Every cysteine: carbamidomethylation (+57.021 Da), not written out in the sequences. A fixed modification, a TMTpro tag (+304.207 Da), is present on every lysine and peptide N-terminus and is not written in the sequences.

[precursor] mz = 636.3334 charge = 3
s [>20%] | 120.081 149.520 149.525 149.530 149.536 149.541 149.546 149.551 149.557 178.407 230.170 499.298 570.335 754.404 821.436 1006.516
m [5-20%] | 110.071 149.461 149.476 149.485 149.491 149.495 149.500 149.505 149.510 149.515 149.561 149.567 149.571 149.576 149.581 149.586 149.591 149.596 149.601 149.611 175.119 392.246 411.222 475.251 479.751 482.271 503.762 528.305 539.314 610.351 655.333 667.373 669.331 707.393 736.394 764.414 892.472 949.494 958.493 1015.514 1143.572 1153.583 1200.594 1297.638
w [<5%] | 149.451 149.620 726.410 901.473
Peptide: SFAGSFGGAGGHAPGVAR - 99%
PTMs: only the fixed ones
Elemental formula: C78[13C]7H128N24[15N]2O24
Calculated mass: 1905.9770 Da
Precursor error: +0.7 ppm
Cleavages seen: 14 of 17
From protein: Heterogeneous nuclear ribonucleoprotein M (HNRNPM, P52272)
Taxon: Homo sapiens
Precursor neutral mass: 1905.978 Da
Cleavage: one end was not made by the enzyme
Residues whose order the peaks leave open: P14-A17
Peak identities: 110.07 [Imm-H] | 120.08 [Imm-F] | 175.12 [y1+] | 392.25 [b1+] | 411.22 [y9++] | 475.25 [y11++] | 482.27 [y5-NH3+] | 499.30 [y5+] | 503.76 [y12++] | 539.31 [b2+] | 570.34 [y6+] | 610.35 [b3+] | 667.37 [b4+] | 669.33 [b12++] | 707.39 [y7+] | 726.41 [a5+] | 736.39 [b5-H2O+] | 754.40 [b5+] | 764.41 [y8+] | 821.44 [y9+] | 892.47 [y10+] | 901.47 [b6+] | 949.49 [y11+] | 958.49 [b7+] | 1006.52 [y12+] | 1015.51 [b8+] | 1143.57 [b10+] | 1153.58 [y13+] | 1200.59 [b11+] | 1297.64 [y15+]

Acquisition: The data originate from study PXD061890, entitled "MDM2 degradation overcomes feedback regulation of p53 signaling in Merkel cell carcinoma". Origin (species): Homo sapiens. Enzyme used for proteolysis: trypsin. Fragmentation was carried out by HCD, with Orbitrap Fusion Lumos as the instrument.